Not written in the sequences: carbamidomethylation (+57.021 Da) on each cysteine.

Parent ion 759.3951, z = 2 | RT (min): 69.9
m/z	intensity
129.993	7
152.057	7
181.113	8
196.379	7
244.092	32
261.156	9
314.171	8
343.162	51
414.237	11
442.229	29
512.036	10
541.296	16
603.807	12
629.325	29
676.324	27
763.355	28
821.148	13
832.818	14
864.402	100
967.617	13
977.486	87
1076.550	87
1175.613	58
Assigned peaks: y2 +NK (261.156), y6 (676.324), y7 +S (763.355), y8 +T (864.402), y9 +L (977.486), y10 +V (1076.550), y11 +V (1175.613), b3 +GAD (244.092), b4 +V (343.162), b5 +V (442.229), b6 +V (541.296), a5 (414.237), internal DVV (314.171)
Proposed peptides:
#1 GADVVVLTSGQTENK	99%
Formula: C63H108N18O25; Error: +1.5 ppm; Intensity explained: 82%; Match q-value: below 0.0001

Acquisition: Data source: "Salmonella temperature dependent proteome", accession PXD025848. The biological source of the sample is Salmonella enterica subsp. enterica serovar Typhimurium str. 14028S. The study examines how Salmonella Typhimurium adapts its proteome to growth outside the host, combining nutrient-rich (LB) or minimal (PCN) medium with growth temperatures from 8 °C to 37 °C. Whole-cell lysates of wild-type cultures at late-log phase were analysed by label-free quantification, with three biological replicates per condition. Each lower temperature was compared with 37 °C in the same medium. The sample: strain: 14028s (NCTC 12023); genotype: wild type; material: whole cell lysate; treatment: growth temperature 20 °C; medium: LB medium. Cleavage enzyme: trypsin. Data were collected on Q Exactive.